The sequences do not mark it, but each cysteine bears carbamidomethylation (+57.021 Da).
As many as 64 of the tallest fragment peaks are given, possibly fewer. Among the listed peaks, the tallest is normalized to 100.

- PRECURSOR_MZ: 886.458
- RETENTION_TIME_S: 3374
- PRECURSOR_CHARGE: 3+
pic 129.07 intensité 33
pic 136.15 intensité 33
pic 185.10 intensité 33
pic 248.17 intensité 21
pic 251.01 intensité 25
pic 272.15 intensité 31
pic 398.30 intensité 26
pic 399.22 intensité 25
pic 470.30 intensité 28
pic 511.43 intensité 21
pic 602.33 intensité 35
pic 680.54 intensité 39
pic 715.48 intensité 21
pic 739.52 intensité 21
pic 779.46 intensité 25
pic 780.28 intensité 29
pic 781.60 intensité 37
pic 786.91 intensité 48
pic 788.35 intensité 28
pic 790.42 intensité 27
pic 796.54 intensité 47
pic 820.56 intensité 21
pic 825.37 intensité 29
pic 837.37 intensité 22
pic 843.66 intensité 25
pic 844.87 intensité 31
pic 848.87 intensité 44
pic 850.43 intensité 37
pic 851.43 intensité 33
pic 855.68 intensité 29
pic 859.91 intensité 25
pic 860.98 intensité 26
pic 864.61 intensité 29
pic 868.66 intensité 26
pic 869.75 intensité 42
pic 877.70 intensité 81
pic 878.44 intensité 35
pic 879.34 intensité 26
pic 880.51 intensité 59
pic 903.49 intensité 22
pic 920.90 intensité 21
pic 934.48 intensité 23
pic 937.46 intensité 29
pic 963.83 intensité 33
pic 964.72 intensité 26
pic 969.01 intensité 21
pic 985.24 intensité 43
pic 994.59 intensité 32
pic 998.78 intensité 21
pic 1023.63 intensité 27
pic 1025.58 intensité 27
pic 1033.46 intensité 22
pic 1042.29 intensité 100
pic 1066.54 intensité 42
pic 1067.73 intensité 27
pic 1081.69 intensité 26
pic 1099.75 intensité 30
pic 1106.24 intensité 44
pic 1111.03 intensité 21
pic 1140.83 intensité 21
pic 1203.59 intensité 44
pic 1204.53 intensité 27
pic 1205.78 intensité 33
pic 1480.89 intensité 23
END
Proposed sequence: IADFKNTLPVELLHESELSGSETK
Conf.: 99%
Modified residues: none | Theoretical neutral mass: 2656.3596 Da | Explained intensity: 57% | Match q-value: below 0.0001 | Protein match: Reticulon-3 (Rtn3, Q9ES97) | Residues: 629-652 | Taxon: Mus musculus
Annotation: 129.07: y1-H2O; 185.10: b2; 248.17: y2; 272.15: a3; 602.33: y11(2+); 715.48: y13(2+); 780.28: y14(2+); 786.91: y21(3+); 790.42: b7; 796.54: b14(2+); 820.56: y15-H2O(2+); 825.37: y22(3+); 848.87: y23(3+); 850.43: y8; 860.98: b15(2+); 877.70: y16(2+); 880.51: parent-H2O(3+); 903.49: b8; 934.48: y17(2+); 937.46: y9; 969.01: b17(2+); 985.24: y18(2+); 1025.58: b18(2+); 1042.29: y19(2+); 1066.54: y10; 1067.73: y10 M+1; 1081.69: b10-H2O; 1099.75: b10; 1106.24: y20(2+); 1203.59: y11; 1204.53: y11 M+1; 1205.78: b22(2+)

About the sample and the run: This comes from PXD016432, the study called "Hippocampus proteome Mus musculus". The biological material was derived from Mus musculus. The peptides result from digestion with trypsin. The instrument was Orbitrap Fusion ETD, and the fragmentation method was HCD. Expect fragment mass errors of up to 0.5 m/z.